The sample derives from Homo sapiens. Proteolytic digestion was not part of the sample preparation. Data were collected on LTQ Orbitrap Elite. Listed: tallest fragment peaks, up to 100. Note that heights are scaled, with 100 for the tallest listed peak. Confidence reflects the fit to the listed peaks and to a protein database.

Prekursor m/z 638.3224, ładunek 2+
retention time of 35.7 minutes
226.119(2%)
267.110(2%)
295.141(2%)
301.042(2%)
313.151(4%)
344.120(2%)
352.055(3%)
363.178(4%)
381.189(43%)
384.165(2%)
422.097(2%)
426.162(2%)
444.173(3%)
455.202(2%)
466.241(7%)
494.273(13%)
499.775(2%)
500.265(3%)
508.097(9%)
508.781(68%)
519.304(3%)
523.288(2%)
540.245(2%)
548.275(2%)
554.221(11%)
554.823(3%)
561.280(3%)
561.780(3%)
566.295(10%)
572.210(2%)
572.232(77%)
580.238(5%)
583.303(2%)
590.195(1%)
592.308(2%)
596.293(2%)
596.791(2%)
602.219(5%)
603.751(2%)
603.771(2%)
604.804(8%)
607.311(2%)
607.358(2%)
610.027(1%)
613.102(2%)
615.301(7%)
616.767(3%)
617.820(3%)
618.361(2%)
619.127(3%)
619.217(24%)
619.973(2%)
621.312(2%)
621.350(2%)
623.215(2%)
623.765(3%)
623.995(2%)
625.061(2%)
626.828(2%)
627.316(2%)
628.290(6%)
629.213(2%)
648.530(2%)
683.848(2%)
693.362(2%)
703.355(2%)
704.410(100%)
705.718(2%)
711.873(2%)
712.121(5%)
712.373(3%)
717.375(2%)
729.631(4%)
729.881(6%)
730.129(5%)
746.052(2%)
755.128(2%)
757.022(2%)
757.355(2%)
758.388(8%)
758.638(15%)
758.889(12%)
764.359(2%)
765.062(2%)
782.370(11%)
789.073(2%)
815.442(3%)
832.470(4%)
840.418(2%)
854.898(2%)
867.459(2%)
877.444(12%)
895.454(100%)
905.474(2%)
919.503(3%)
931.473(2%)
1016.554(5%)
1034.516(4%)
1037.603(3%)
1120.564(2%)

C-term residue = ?
That is histidine (H).

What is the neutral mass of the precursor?
The expression (m/z − 1.00728) × 2 evaluates to 1274.630 Da.

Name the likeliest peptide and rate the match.
SGDPSQPLLPQH (prob. 0.99)

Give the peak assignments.
* 226.119 = internal QP
* 267.110 = y2-NH3
* 295.141 = internal PSQ-H2O
* 313.151 = internal PSQ
* 363.178 = y3-H2O
* 381.189 = y3
* 426.162 = b5-H2O
* 444.173 = b5
* 494.273 = y4
* 499.775 = y9-H2O 2+
* 500.265 = y9-NH3 2+
* 508.781 = y9 2+
* 523.288 = internal PSQPL
* 554.221 = b6-H2O
* 566.295 = y10 2+
* 572.232 = b6
* 607.358 = y5
* 704.410 = y6
* 764.359 = b8-H2O
* 782.370 = b8
* 815.442 = y7-NH3
* 832.470 = y7
* 867.459 = a9
* 877.444 = b9-H2O
* 895.454 = b9
* 919.503 = y8
* 1016.554 = y9
* 1120.564 = b11

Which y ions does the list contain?
y3, y4, y5, y6, y7, y8, y9 and y10.

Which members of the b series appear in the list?
b5, b6, b8, b9 and b11.